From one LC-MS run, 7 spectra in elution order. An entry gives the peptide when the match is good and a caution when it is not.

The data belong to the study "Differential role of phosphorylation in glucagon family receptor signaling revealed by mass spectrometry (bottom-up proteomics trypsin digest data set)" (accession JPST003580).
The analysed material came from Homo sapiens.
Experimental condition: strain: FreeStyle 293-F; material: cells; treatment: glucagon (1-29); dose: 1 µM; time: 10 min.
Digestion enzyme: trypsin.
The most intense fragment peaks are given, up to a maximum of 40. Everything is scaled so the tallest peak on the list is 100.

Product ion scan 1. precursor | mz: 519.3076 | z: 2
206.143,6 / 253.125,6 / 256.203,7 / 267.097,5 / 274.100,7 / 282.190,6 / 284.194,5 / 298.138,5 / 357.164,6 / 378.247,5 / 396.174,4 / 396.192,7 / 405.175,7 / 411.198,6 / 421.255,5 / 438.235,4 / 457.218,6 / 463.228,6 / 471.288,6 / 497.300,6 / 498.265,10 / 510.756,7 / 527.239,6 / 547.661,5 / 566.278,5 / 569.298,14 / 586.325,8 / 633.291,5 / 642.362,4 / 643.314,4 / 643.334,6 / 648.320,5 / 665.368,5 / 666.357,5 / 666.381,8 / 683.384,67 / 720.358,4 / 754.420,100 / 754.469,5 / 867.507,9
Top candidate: IGITLAGHQK
Chance of being right: 30%
Other candidates: LGITLAGHQK (prob. 30%)
These differ only by I and L, which have the same mass.
Fragment ions for the leading candidate: 754.420 y7, 867.507 y8, 284.194 b3, 256.203 a3

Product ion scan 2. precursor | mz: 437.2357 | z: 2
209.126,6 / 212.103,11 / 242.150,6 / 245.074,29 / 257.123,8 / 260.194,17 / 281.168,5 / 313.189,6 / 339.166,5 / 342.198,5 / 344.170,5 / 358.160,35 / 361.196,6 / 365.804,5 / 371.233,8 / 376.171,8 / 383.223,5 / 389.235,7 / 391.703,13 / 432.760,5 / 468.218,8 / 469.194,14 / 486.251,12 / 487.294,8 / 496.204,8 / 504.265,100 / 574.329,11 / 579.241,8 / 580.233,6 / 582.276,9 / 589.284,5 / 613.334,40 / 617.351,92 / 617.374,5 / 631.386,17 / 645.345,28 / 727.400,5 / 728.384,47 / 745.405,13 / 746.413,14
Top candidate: QQLDELK
Chance of being right: 99%
Fragment ions: 260.194 y2, 389.235 y3, 504.265 y4, 617.351 y5, 745.405 y6, 257.123 b2, 371.233 y3-H2O, 486.251 y4-H2O, 727.400 y6-H2O, 728.384 y6-NH3, 468.218 b4-NH3, 242.150 internal QL, 245.074 internal DE, 358.160 internal LDE

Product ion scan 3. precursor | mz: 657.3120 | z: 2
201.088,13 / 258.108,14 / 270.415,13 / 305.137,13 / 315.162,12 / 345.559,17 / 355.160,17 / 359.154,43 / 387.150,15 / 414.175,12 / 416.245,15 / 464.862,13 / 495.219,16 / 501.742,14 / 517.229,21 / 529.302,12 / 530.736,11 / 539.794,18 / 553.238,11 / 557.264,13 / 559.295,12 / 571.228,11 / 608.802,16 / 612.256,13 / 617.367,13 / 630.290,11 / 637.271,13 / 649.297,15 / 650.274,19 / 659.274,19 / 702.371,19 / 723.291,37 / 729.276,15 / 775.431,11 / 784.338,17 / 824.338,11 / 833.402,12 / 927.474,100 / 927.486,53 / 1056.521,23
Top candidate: AEGEPQEESPLK
Chance of being right: 90%
Fragment ions: 702.371 y6, 927.474 y8, 1056.521 y9, 557.264 y10^2, 201.088 b2, 258.108 b3, 387.150 b4, 612.256 b6, 723.291 b7-H2O, 359.154 a4, 355.160 internal EPQ

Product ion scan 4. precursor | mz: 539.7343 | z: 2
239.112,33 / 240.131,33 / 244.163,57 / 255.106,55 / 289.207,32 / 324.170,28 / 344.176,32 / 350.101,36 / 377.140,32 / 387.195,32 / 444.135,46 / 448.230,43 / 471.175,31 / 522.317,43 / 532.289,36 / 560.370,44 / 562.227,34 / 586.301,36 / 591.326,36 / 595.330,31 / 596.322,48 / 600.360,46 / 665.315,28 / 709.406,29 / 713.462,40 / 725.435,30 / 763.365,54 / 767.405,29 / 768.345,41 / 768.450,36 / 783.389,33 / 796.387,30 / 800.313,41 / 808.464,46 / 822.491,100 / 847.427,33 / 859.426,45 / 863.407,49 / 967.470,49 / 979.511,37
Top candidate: unknown

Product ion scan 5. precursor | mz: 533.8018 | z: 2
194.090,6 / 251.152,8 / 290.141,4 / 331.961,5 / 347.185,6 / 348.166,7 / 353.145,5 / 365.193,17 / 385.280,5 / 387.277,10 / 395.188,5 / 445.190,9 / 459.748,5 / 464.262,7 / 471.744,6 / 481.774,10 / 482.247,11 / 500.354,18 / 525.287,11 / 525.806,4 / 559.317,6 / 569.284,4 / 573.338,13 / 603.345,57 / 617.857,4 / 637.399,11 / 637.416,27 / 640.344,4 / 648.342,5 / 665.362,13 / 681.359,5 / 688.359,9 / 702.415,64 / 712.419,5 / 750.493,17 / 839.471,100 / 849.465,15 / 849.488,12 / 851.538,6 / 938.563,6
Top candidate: NLHVSLLDR
Chance of being right: 99%
Fragment ions: 290.141 y2, 603.345 y5, 702.415 y6, 839.471 y7, 365.193 b3, 464.262 b4, 347.185 b3-H2O, 348.166 b3-NH3, 525.287 p-NH3^2, 251.152 internal LH

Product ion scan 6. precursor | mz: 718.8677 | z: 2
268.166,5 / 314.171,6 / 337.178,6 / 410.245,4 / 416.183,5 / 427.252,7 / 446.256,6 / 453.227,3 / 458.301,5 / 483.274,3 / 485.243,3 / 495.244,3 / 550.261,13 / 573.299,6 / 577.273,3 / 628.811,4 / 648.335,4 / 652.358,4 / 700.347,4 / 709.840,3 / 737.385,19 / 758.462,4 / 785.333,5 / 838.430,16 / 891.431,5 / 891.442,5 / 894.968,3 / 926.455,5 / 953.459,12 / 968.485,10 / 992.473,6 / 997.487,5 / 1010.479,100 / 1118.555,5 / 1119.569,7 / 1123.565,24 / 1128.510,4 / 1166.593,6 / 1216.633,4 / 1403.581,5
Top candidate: EALLGDTGTGDFLK
Chance of being right: 90%
Fragment ions: 737.385 y7, 838.430 y8, 953.459 y9, 1010.479 y10, 1123.565 y11, 314.171 b3, 427.252 b4, 700.347 b7, 992.473 y10-H2O

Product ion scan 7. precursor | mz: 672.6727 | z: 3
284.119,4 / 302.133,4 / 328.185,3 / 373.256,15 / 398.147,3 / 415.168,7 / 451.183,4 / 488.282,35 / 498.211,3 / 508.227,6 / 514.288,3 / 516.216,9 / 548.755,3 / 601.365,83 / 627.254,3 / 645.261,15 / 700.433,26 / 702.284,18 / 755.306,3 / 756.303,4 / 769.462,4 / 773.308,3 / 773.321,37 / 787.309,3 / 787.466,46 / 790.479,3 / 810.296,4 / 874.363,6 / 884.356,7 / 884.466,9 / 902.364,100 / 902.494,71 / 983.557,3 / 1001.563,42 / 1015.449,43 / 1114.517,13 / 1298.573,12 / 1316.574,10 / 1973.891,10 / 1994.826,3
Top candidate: not identified